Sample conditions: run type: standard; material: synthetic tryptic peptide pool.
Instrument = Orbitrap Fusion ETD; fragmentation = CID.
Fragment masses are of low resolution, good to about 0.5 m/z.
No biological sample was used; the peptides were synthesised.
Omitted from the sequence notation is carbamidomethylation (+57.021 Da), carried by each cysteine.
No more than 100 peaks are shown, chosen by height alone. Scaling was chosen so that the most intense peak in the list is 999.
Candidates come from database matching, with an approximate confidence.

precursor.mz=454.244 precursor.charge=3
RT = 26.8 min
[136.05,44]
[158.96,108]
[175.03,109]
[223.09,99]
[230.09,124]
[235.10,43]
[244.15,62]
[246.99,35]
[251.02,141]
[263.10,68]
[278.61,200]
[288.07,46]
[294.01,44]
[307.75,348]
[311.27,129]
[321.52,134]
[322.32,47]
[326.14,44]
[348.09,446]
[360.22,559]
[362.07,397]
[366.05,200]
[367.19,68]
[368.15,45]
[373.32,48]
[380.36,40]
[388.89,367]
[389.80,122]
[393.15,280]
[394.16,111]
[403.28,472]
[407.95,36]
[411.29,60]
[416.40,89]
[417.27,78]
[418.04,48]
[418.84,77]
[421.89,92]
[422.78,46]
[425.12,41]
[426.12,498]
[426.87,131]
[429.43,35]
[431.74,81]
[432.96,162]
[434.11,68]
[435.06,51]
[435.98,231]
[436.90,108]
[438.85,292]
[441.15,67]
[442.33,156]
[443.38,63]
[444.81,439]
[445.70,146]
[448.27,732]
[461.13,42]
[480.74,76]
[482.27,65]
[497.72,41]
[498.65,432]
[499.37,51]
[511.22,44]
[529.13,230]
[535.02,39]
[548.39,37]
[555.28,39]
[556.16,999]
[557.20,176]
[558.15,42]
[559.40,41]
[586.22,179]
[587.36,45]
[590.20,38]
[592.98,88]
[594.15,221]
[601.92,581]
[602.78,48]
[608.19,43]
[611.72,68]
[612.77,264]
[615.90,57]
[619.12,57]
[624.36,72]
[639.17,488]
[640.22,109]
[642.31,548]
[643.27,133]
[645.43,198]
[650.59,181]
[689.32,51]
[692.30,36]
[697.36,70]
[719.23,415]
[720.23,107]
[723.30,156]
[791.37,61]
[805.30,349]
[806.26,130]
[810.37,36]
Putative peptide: ASEKIIYVYM[Oxidation]K
Estimated confidence: 0.98
Modifications: oxidation on M10
Elemental formula: C63H101N13O18S
Calculated monoisotopic mass: 1359.7108 Da
Explained intensity: 39%
Measured neutral mass: 1359.710 Da
Order taken from the database: K4-I5, V8-Y9, M10-K11
Ions assigned: Imm-Y at 136.05, b(2) at 158.96, y(4) 2+ at 278.61, b(3) at 288.07, y(2) at 294.01, b(6) 2+ at 321.52, y(5) 2+ at 360.22, b(7) 2+ at 403.28, parent-H2O 3+ at 448.27, b(5)-H2O at 511.22, b(5) at 529.13, y(4) at 556.16, y(4) 13C at 557.20, y(9) 2+ at 601.92, b(6) at 642.31, b(6) 13C at 643.27, y(10) 2+ at 645.43, y(5) at 719.23, y(5) 13C at 720.23, b(7) at 805.30, b(7) 13C at 806.26